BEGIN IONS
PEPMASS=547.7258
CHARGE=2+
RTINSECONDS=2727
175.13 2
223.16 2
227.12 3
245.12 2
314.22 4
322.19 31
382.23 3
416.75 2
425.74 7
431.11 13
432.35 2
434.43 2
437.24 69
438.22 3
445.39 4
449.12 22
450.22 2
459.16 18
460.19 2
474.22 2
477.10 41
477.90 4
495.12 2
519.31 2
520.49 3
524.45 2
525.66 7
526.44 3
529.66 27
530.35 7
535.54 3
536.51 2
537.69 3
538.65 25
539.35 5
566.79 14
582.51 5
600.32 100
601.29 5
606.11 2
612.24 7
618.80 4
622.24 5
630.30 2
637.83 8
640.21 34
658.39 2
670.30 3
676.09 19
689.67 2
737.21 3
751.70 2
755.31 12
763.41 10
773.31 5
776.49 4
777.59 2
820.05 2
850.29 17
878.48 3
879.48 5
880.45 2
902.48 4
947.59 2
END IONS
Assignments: 175.13 y1, 322.19 y2, 437.24 y3, 600.32 y4, 763.41 y5, 382.23 y5(2+), 850.29 y6, 425.74 y6(2+), 245.12 b2, 495.12 b4, 773.31 b6, 227.12 b2-18, 314.22 b3-18, 477.10 b4-18, 640.21 b5-18, 755.31 b6-18, 538.65 precursor-18(2+), 438.22 y3 M+1, 477.90 b4-18 M+1, 601.29 y4 M+1
Peptide: EDSYYDFR
ID confidence: 0.99
Mods: none
Precursor error: +1.6 ppm
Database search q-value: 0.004
Protein match: Zinc-ribbon domain-containing protein (SAMN02745229_03081, A0A1M6B3I8)
Protein positions: 383-390
Organism: Butyrivibrio fibrisolvens
Residues the ladder does not order: E1-D2

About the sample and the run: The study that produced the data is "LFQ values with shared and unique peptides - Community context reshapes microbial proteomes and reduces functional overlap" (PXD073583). The sample: medium: YCFA medium. Cleavage enzyme: trypsin. Fragmentation mode: CID. Fragment masses are of low resolution, good to about 0.5 m/z.